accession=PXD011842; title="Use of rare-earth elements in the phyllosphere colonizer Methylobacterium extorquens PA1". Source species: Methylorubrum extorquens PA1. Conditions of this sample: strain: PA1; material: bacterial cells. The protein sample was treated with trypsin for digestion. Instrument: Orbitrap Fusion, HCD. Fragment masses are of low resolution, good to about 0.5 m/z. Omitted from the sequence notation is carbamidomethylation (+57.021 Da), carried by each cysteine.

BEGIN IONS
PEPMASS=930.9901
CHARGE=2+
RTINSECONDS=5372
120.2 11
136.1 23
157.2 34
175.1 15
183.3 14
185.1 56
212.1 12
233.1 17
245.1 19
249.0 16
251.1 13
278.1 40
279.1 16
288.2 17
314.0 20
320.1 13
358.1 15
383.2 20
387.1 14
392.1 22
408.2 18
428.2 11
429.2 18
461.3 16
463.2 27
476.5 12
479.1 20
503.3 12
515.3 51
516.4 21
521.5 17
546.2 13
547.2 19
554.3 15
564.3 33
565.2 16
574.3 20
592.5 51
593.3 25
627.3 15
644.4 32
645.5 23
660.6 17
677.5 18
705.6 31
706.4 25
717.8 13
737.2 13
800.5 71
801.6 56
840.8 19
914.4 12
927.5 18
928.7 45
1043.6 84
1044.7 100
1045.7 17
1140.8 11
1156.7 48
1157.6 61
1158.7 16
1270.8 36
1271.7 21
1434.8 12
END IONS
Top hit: ALEDYLIDQGVEGAVLR (99%)
Modified residues: none | Molecular formula: C82H133N21O28 | Calculated mass: 1859.9629 Da | Mass error: +1.5 ppm | Explained intensity: 44% | Cleavages seen: 13 of 16 | Source protein: DNA gyrase subunit B (gyrB, A0A2N9ARK0) | Observed mass: 1859.966 Da
Peak identities:
1043.6,y10
800.5,y8
185.1,b2
515.3,y5
592.5,b5
1156.7,y11
928.7,y9
157.2,a2 or y1-H2O
564.3,a5
644.4,y6
705.6,b6
593.3,b5 13C
136.1,immonium Y
516.4,y5 13C
574.3,b5-H2O
314.0,b3
677.5,a6
429.2,b4
288.2,y2
175.1,y1
387.1,y3